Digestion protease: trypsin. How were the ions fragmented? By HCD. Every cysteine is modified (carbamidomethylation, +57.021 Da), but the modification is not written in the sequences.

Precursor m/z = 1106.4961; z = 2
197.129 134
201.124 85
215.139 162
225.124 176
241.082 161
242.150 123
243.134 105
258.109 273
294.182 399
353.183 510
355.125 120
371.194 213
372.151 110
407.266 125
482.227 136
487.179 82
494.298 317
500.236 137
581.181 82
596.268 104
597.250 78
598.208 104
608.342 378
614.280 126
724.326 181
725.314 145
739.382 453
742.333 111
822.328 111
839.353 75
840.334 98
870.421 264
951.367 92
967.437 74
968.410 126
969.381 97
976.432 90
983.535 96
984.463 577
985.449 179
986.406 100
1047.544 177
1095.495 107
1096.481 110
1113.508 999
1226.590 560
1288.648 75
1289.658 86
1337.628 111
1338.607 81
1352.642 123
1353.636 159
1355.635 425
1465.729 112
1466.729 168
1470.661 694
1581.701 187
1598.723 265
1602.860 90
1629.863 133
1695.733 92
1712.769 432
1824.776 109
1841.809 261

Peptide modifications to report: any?
None to report.

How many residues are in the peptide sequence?
It contains 18 residues.

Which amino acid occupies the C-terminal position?
Lysine (K).

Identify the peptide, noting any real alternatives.
ELQENQDEIENMMNSIFK (0.99)

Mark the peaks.
  294.182 y2
  407.266 y3
  494.298 y4
  608.342 y5
  739.382 y6
  870.421 y7
  984.463 y8
  1113.508 y9
  1226.590 y10
  1355.635 y11
  1470.661 y12
  1598.723 y13
  1712.769 y14
  1841.809 y15
  243.134 b2
  371.194 b3
  500.236 b4
  614.280 b5
  742.333 b6
  986.406 b8
  967.437 y8-NH3
  1095.495 y9-H2O
  1096.481 y9-NH3
  1337.628 y11-H2O
  1338.607 y11-NH3
  1581.701 y13-NH3
  1695.733 y14-NH3
  1824.776 y15-NH3
  976.432 y16-H2O++
  225.124 b2-H2O
  353.183 b3-H2O
  482.227 b4-H2O
  596.268 b5-H2O
  597.250 b5-NH3
  724.326 b6-H2O
  725.314 b6-NH3
  839.353 b7-H2O
  840.334 b7-NH3
  969.381 b8-NH3
  215.139 a2
  201.124 internal SI
  242.150 internal LQ
  258.109 internal QE
  372.151 internal QEN
  487.179 internal ENQD